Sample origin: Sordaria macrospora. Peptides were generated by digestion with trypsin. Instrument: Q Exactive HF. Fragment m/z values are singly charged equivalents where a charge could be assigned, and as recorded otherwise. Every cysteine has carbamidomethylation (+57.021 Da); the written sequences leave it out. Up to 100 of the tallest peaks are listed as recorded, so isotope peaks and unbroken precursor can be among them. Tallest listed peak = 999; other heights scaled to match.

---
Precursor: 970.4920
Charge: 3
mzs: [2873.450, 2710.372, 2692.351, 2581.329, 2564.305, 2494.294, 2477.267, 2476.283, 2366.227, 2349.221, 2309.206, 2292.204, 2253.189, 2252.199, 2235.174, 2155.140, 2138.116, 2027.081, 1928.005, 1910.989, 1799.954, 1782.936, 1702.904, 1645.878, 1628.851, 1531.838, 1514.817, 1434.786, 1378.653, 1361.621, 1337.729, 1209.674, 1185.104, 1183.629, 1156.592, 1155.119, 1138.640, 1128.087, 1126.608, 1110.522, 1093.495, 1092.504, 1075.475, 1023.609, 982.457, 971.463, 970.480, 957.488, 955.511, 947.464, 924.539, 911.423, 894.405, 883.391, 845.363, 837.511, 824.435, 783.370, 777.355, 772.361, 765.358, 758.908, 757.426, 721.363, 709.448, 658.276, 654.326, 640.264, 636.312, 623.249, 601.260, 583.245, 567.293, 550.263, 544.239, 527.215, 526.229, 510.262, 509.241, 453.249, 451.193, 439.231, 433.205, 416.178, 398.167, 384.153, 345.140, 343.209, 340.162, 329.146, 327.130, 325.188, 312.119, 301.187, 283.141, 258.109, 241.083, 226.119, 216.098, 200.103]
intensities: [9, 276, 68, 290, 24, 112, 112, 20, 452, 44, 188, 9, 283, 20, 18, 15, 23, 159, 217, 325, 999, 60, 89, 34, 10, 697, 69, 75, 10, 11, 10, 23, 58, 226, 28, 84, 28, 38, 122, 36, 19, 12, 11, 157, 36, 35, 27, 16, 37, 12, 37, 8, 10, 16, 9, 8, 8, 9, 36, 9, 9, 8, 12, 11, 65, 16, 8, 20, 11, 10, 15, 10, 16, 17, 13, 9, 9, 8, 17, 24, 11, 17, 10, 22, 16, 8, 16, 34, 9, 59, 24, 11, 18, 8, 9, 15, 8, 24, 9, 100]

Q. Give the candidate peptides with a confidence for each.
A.
1. AQESQGGPQVQPGNPPQADVSQPLRPAR 0.99

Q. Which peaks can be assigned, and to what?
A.
343.209: y(3)
709.448: y(6)
837.511: y(7)
924.539: y(8)
1023.609: y(9)
1138.640: y(10)
1209.674: y(11)
1337.729: y(12)
1434.786: y(13)
1531.838: y(14)
1645.878: y(15)
1702.904: y(16)
1799.954: y(17)
1928.005: y(18)
2027.081: y(19)
2155.140: y(20)
2252.199: y(21)
1126.608: y(21)^2
2309.206: y(22)
1155.119: y(22)^2
2366.227: y(23)
1183.629: y(23)^2
2494.294: y(24)
2581.329: y(25)
2710.372: y(26)
200.103: b(2)
329.146: b(3)
416.178: b(4)
544.239: b(5)
601.260: b(6)
658.276: b(7)
883.391: b(9)
982.457: b(10)
1110.522: b(11)
1514.817: y(14)-NH3
1628.851: y(15)-NH3
1782.936: y(17)-NH3
1910.989: y(18)-NH3
955.511: y(18)-H2O^2
2138.116: y(20)-NH3
2235.174: y(21)-NH3
2292.204: y(22)-NH3
2349.221: y(23)-NH3
2476.283: y(24)-H2O
2477.267: y(24)-NH3
2564.305: y(25)-NH3
2692.351: y(26)-H2O
312.119: b(3)-NH3
398.167: b(4)-H2O
526.229: b(5)-H2O
527.215: b(5)-NH3
583.245: b(6)-H2O
640.264: b(7)-H2O
1092.504: b(11)-H2O
1093.495: b(11)-NH3
1361.621: b(14)-NH3
216.098: int. SQ
226.119: int. PQ
258.109: int. QE
283.141: int. GPQ
325.188: int. PQV
327.130: int. QES-H2O
340.162: int. QGGP
345.140: int. QES
453.249: int. PQVQ

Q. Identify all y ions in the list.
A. y3, y6, y7, y8, y9, y10, y11, y12, y13, y14, y15, y16, y17, y18, y19, y20, y21, y22, y23, y24, y25 and y26.

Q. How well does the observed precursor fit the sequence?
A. theoretical_mz=970.4919; error=+0.1 ppm.

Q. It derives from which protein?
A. Uncharacterized protein (SMACR_02899, A0A8S8ZM51), residues 289 to 316.

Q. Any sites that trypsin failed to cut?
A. Zero missed sites.